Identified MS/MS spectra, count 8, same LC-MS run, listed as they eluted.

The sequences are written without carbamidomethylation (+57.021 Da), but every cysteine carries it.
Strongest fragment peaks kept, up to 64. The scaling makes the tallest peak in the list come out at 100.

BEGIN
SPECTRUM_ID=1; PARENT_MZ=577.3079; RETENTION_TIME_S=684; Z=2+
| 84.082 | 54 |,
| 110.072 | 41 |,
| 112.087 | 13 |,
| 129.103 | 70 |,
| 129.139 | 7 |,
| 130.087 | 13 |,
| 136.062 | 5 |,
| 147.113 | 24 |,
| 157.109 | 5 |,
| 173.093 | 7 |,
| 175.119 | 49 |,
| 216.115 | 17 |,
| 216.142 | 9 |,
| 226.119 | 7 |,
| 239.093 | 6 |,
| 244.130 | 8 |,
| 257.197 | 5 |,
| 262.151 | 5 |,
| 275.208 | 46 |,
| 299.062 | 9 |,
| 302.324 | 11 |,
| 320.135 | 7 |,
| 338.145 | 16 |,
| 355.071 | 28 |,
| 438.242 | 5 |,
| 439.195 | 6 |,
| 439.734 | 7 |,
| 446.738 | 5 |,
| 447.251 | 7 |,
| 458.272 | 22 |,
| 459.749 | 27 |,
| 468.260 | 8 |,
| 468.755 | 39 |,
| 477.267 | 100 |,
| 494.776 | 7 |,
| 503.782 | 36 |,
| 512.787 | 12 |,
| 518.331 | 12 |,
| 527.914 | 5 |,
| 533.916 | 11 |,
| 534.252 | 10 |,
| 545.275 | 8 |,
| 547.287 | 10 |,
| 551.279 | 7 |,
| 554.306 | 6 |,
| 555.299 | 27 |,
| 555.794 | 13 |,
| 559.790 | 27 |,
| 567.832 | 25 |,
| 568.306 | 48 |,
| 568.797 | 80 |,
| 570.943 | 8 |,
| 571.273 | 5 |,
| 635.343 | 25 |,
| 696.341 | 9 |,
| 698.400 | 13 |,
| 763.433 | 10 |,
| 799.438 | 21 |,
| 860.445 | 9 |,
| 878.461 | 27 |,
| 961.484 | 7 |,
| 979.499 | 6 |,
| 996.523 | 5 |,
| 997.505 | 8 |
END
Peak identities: 175.119 y1 +R; 262.151 y2 +S; 458.272 y4 +PV; 477.267 y8++; 338.145 b3 +AEH; 439.195 b4 +T; 696.341 b6 +TR; 446.738 b8++ +PV; 979.499 b9 +S; 157.109 y1-H2O; 698.400 y6-NH3; 799.438 y7-NH3; 468.260 y8-H2O++; 468.755 y8-NH3++; 320.135 b3-H2O; 961.484 b9-H2O; 173.093 a2; 568.306 prec-H2O++; 568.797 prec-NH3++; 110.072 imm. H; 112.087 imm. R-NH3
Candidate: AEHTTRPVSR (firm, 99%)
PTMs: none
Formula: C47H80N18O16
Calculated monoisotopic mass: 1152.6000 Da
Explained intensity: 43%
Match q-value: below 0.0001

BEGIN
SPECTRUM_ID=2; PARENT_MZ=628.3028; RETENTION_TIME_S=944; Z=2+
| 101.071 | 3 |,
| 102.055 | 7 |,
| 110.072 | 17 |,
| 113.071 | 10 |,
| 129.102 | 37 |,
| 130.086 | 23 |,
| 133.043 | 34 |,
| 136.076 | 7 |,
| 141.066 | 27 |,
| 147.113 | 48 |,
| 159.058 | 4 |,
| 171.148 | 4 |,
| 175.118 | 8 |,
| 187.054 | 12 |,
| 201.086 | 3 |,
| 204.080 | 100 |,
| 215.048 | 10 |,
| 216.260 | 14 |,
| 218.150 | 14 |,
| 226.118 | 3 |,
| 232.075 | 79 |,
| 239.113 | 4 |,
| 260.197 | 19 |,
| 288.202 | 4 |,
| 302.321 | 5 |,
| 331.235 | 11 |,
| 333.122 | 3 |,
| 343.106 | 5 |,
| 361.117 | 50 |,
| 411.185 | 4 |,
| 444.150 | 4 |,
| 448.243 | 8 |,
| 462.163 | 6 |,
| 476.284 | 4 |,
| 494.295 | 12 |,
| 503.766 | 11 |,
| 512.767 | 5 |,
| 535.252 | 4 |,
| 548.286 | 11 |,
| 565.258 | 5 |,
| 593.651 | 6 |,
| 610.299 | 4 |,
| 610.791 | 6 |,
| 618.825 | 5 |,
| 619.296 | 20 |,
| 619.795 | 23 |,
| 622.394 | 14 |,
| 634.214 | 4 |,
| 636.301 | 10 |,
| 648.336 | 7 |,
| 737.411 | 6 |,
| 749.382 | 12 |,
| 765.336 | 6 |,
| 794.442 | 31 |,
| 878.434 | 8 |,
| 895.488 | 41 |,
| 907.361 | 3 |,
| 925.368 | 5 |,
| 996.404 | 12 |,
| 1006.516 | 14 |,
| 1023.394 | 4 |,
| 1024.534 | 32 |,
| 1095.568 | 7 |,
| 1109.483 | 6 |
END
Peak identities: 147.113 y1 +K; 260.197 y2 +L; 331.235 y3 +A; 494.295 y4 +Y; 622.394 y5 +K; 737.411 y6 +D; 794.442 y7 +G; 895.488 y8 +T; 448.243 y8++; 1024.534 y9 +E; 512.767 y9++; 1095.568 y10 +A; 548.286 y10++; 232.075 b2 +CA; 361.117 b3 +E; 462.163 b4 +T; 634.214 b6 +GD; 925.368 b8 +KY; 996.404 b9 +A; 1109.483 b10 +L; 129.102 y1-H2O; 130.086 y1-NH3; 476.284 y4-H2O; 1006.516 y9-H2O; 503.766 y9-H2O++; 343.106 b3-H2O; 444.150 b4-H2O; 907.361 b8-H2O; 133.043 a1; 204.080 a2; 333.122 a3; 619.296 prec-H2O++; 619.795 prec-NH3++; 201.086 internal AE; 102.055 imm. E; 136.076 imm. Y
Candidate: CAETGDKYALK (firm, 99%)
PTMs: only the fixed ones
Formula: C53H86N14O19S
Calculated monoisotopic mass: 1254.5914 Da
Explained intensity: 76%
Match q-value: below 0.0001

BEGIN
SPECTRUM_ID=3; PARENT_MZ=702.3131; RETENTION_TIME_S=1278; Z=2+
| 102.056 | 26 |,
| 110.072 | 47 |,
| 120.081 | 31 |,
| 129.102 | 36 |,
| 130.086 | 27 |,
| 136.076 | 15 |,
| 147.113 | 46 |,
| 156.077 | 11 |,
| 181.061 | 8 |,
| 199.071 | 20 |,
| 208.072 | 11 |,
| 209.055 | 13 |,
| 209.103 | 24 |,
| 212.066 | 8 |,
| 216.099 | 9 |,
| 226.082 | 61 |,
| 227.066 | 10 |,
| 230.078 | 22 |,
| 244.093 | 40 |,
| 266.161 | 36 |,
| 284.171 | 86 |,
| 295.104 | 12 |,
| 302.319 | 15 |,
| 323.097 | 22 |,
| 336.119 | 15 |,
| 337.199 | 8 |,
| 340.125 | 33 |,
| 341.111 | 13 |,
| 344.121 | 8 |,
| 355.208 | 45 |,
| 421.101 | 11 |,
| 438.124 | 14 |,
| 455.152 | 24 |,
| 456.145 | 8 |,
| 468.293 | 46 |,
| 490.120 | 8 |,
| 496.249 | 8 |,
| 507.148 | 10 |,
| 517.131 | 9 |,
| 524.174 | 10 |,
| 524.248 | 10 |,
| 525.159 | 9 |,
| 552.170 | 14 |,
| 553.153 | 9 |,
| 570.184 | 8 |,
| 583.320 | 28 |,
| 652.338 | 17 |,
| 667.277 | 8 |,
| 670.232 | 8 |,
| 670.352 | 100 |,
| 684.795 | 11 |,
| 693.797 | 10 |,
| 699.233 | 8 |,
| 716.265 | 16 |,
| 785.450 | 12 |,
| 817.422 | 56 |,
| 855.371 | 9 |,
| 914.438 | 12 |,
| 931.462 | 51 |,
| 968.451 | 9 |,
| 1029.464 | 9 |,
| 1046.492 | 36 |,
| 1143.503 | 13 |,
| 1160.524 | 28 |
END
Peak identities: 147.113 y1 +K; 284.171 y2 +H; 355.208 y3 +A; 468.293 y4 +L; 583.320 y5 +D; 670.352 y6 +S; 817.422 y7 +F; 931.462 y8 +N; 1046.492 y9 +D; 1160.524 y10 +N; 244.093 b2 +EN; 129.102 y1-H2O; 130.086 y1-NH3; 266.161 y2-H2O; 337.199 y3-H2O; 652.338 y6-H2O; 914.438 y8-NH3; 1029.464 y9-NH3; 1143.503 y10-NH3; 226.082 b2-H2O; 227.066 b2-NH3; 340.125 b3-H2O; 341.111 b3-NH3; 455.152 b4-H2O; 570.184 b5-NH3; 716.265 b6-H2O; 102.056 a1; 216.099 a2; 693.797 prec-NH3++; 209.103 internal AH; 230.078 internal ND; 344.121 internal NND; 110.072 imm. H; 120.081 imm. F
Candidate: ENNDNFSDLAHK (firm, 99%)
PTMs: none
Formula: C58H86N18O23
Calculated monoisotopic mass: 1402.6113 Da
Explained intensity: 76%
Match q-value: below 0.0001

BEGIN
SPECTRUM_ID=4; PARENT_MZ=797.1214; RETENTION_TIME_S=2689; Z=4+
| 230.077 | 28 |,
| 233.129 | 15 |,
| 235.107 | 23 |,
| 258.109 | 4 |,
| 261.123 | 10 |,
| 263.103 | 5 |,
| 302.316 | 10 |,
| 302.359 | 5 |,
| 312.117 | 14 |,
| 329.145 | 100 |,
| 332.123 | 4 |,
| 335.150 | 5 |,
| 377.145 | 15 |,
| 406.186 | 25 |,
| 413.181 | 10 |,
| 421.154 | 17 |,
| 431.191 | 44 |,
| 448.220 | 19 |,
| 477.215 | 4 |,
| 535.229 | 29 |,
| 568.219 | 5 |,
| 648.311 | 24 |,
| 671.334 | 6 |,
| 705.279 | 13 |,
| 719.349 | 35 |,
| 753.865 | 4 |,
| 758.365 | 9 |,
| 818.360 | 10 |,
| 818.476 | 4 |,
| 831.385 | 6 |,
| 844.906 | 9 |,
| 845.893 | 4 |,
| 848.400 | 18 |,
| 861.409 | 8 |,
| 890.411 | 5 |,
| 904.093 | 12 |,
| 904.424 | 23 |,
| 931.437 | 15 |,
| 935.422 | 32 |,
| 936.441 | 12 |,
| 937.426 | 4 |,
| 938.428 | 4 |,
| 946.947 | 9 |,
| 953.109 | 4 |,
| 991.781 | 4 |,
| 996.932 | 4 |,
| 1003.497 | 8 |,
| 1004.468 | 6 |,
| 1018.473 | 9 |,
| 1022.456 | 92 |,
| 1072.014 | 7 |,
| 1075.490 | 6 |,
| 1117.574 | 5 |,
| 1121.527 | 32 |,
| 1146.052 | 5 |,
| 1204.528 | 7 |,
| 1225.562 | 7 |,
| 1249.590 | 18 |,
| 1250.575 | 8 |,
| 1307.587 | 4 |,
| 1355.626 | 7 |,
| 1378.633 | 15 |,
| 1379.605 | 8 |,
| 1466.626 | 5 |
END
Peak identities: 335.150 y2 +CR; 406.186 y3 +A; 535.229 y4 +E; 648.311 y5 +L; 719.349 y6 +A; 848.400 y7 +E; 935.422 y8 +S; 1022.456 y9 +S; 1121.527 y10 +V; 1249.590 y11 +Q; 1378.633 y12 +E; 753.865 y13++ +K; 890.411 y16++ +SGE; 946.947 y17++ +L; 1003.497 y18++ +L; 1072.014 y19++ +H; 1225.562 y21++ +CF; 1355.626 y23++ +PY; 904.093 y23+++; 953.109 y24+++ +F; 329.145 b3 +VND; 904.424 b15++; 1004.468 b26+++; 938.428 y17-NH3++; 312.117 b3-NH3; 831.385 b14-H2O++; 230.077 internal ND; 233.129 internal PY-CO; 235.107 internal DF-CO; 258.109 internal EQ; 261.123 internal PY; 263.103 internal DF; 377.145 internal NDF; 421.154 internal PYC; 568.219 internal FPYC; 705.279 internal PYCFH; 818.360 internal PYCFHL
Candidate: VNDFPYCFHLLSGEKEQVSSEALEACR (firm, 99%)
PTMs: only the fixed ones
Formula: C138H209N37O46S2
Calculated monoisotopic mass: 3184.4594 Da
Explained intensity: 75%
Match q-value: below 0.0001

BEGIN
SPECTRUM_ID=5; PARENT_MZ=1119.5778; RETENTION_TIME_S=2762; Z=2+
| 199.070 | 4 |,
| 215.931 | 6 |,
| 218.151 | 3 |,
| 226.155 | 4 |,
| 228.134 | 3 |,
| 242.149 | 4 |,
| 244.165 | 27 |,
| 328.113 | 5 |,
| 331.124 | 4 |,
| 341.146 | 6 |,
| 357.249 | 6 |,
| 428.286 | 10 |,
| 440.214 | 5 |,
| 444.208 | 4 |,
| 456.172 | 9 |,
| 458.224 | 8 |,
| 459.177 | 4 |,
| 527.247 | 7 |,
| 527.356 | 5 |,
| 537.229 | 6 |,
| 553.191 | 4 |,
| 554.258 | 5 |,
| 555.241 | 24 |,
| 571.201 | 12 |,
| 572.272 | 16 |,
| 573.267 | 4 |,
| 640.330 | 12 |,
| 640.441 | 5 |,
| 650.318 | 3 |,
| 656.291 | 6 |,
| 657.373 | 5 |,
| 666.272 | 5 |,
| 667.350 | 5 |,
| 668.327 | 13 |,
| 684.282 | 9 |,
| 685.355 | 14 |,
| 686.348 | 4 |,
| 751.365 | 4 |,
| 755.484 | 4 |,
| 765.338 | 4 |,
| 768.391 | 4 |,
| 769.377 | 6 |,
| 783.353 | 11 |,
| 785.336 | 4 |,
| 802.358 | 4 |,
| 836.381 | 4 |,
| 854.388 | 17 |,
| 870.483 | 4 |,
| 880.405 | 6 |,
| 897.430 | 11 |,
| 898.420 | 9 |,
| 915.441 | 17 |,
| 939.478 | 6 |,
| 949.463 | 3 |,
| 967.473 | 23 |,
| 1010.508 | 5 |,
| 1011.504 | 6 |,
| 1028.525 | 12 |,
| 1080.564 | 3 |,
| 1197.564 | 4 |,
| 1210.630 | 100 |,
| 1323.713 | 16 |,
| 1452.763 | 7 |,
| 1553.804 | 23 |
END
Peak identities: 244.165 y2 +PK; 357.249 y3 +L; 428.286 y4 +A; 527.356 y5 +V; 640.441 y6 +L; 1210.630 y11; 1323.713 y12 +I; 1452.763 y13 +E; 1553.804 y14 +T; 242.149 b3 +IGA; 458.224 b5 +TD; 572.272 b6 +N; 685.355 b7 +I; 915.441 b9 +TE; 1028.525 b10 +I; 226.155 y2-H2O; 939.478 y17-H2O++; 440.214 b5-H2O; 554.258 b6-H2O; 555.241 b6-NH3; 668.327 b7-NH3; 768.391 b8-H2O; 769.377 b8-NH3; 897.430 b9-H2O; 898.420 b9-NH3; 1010.508 b10-H2O; 1011.504 b10-NH3; 228.134 internal NI; 331.124 internal TDN; 341.146 internal PQD; 444.208 internal TDNI; 456.172 internal PQDD; 571.201 internal PQDDD; 684.282 internal PQDDDL
Candidate: IGATDNITEIPQDDDLVALPK (firm, 99%)
PTMs: none
Formula: C97H160N24O36
Calculated monoisotopic mass: 2237.1427 Da
Explained intensity: 70%
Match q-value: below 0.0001

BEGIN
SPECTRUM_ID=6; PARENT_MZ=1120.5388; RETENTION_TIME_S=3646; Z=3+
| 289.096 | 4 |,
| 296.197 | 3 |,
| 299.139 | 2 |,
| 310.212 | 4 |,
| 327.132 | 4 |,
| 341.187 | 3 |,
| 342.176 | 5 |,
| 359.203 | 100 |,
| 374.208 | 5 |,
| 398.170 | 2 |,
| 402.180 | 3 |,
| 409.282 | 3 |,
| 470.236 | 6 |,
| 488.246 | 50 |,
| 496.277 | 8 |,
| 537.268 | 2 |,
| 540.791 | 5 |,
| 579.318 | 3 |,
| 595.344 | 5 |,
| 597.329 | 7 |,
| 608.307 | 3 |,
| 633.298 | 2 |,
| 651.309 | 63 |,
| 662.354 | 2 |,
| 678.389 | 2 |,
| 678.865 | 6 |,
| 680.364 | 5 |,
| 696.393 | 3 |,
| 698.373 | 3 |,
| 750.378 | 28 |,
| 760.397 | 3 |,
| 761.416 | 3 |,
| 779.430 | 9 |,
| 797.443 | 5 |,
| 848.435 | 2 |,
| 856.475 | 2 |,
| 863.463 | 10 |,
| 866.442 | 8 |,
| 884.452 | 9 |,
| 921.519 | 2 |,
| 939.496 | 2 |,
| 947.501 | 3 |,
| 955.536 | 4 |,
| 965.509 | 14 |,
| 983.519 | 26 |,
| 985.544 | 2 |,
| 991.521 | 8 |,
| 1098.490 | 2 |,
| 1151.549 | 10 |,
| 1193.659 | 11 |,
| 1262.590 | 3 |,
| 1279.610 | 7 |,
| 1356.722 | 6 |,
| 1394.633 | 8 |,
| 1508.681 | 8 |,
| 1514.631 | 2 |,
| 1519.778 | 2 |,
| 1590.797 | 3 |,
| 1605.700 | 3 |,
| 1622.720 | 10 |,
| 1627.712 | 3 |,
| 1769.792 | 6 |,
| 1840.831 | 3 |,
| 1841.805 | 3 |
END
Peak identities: 359.203 y3 +PSR; 488.246 y4 +E; 651.309 y5 +Y; 750.378 y6 +V; 863.463 y7 +L; 991.521 y8 +Q; 1151.549 y9 +C; 1279.610 y10 +Q; 1394.633 y11 +D; 1508.681 y12 +N; 1622.720 y13 +N; 1769.792 y14 +F; 1840.831 y15 +A; 296.197 b3 +VPV; 409.282 b4 +L; 595.344 b6 +GE; 696.393 b7 +T; 797.443 b8 +T; 983.519 b9 +W; 1193.659 b11 +PI; 1356.722 b12 +Y; 1519.778 b13 +Y; 342.176 y3-NH3; 470.236 y4-H2O; 633.298 y5-H2O; 1262.590 y10-NH3; 1605.700 y13-NH3; 779.430 b8-H2O; 965.509 b9-H2O; 289.096 internal QC; 299.139 internal YY-CO; 310.212 internal PVL; 327.132 internal YY; 374.208 internal PIY; 398.170 internal YYA; 402.180 internal CQL; 496.277 internal PVLGE; 537.268 internal PIYY; 608.307 internal PIYYA
Candidate: VPVLGETTWPIYYAFNNDQCQLVYEPSR (firm, 99%)
PTMs: only the fixed ones
Formula: C154H223N37O46S
Calculated monoisotopic mass: 3358.5969 Da
Explained intensity: 83%
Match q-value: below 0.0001

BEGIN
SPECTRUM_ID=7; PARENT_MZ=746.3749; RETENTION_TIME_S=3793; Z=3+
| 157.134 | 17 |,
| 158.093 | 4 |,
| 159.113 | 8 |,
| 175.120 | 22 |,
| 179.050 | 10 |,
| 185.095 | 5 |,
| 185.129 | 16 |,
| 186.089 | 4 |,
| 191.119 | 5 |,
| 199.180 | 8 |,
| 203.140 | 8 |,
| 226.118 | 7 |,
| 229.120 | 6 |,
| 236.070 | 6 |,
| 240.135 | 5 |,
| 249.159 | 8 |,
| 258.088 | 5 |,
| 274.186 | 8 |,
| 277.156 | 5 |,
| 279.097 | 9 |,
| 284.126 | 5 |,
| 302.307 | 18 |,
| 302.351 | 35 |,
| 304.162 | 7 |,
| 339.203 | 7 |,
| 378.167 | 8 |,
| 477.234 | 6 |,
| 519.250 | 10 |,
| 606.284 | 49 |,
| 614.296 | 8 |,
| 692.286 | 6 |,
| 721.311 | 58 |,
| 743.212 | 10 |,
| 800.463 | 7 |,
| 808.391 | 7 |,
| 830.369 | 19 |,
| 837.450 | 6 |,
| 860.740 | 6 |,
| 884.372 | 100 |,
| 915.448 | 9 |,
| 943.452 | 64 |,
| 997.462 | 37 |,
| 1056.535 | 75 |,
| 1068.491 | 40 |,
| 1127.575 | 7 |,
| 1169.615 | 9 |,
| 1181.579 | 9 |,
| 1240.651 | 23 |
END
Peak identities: 175.120 y1 +R; 304.162 y2 +E; 519.250 y4 +SQ; 606.284 y5 +S; 721.311 y6 +D; 884.372 y7 +Y; 997.462 y8 +I; 1068.491 y9 +A; 1181.579 y10 +I; 229.120 b2 +LD; 614.296 b5 +THF; 830.369 b7 +TD; 943.452 b8 +I; 1056.535 b9 +I; 1169.615 b10 +I; 1240.651 b11 +A; 158.093 y1-NH3; 157.134 internal IA-CO; 185.129 internal IA; 249.159 internal IY-CO; 277.156 internal IY; 279.097 internal YD; 477.234 internal FTDI
Candidate: LDTHFTDIIIAIYDSSQER (firm, 99%)
PTMs: none
Formula: C99H153N25O34
Calculated monoisotopic mass: 2236.1012 Da
Explained intensity: 74%
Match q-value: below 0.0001

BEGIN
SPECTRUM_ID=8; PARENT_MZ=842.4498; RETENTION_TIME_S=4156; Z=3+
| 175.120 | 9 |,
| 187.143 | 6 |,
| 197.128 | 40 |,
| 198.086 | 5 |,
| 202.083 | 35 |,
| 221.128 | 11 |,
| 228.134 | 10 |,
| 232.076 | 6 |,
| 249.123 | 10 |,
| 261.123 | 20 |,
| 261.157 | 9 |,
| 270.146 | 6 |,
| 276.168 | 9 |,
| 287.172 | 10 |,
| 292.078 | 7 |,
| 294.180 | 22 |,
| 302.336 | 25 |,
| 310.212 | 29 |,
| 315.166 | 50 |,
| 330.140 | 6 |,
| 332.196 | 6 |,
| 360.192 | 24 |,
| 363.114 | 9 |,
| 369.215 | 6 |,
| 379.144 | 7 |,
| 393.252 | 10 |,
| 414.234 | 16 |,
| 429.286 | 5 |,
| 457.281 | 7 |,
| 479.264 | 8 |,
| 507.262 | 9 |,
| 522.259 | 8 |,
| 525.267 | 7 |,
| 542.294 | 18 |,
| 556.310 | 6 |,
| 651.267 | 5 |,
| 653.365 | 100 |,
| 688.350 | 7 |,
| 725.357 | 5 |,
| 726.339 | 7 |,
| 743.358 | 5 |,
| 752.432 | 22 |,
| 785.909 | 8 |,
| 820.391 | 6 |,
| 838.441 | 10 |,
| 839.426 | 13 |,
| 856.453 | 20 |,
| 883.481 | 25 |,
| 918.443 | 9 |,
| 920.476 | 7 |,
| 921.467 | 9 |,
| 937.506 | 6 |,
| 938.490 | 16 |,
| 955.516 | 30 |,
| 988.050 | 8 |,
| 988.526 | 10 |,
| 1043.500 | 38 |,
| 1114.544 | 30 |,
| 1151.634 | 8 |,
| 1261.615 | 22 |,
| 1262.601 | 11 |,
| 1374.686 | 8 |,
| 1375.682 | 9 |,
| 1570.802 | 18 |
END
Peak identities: 294.180 y2 +FK; 393.252 y3 +V; 197.128 y3++; 556.310 y4 +Y; 653.365 y5 +P; 752.432 y6 +V; 883.481 y7 +M; 1043.500 y8 +C; 522.259 y8++; 1114.544 y9 +A; 1261.615 y10 +F; 1374.686 y11 +L; 1570.802 y13 +PV; 785.909 y13++; 202.083 b2 +SN; 315.166 b3 +L; 414.234 b4 +V; 542.294 b5 +Q; 743.358 b7 +SN; 856.453 b8 +L; 955.516 b9 +V; 1151.634 b11 +PV; 276.168 y2-H2O; 270.146 y4-NH3++; 525.267 b5-NH3; 725.357 b7-H2O; 726.339 b7-NH3; 838.441 b8-H2O; 839.426 b8-NH3; 937.506 b9-H2O; 938.490 b9-NH3; 287.172 a3; 228.134 internal NL; 232.076 internal AC; 261.123 internal PY; 261.157 internal LF; 292.078 internal CM; 310.212 internal LVP; 330.140 internal QSN; 332.196 internal LFA; 360.192 internal VPY; 363.114 internal ACM; 379.144 internal FAC; 457.281 internal PVLF; 507.262 internal PYVF; 688.350 internal PVLFAC; 1375.682 y11 M+1
Candidate: SNLVQSNLVPVLFACMVPYVFK (firm, 99%)
PTMs: only the fixed ones
Formula: C118H185N27O30S2
Calculated monoisotopic mass: 2524.3222 Da
Explained intensity: 84%
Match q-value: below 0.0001

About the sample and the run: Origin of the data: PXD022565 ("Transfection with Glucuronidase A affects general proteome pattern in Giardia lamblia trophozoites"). The sample originates from Giardia duodenalis assemblage B. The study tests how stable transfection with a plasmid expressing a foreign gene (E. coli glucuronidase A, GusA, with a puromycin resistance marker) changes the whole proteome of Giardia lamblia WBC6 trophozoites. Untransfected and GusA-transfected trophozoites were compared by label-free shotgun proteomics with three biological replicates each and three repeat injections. The sample: strain: WBC6; material: trophozoites; genotype: wild type (untransfected); medium: modified TYI-S-33. The digestion used trypsin. How were the spectra acquired? On Q Exactive HF, using HCD.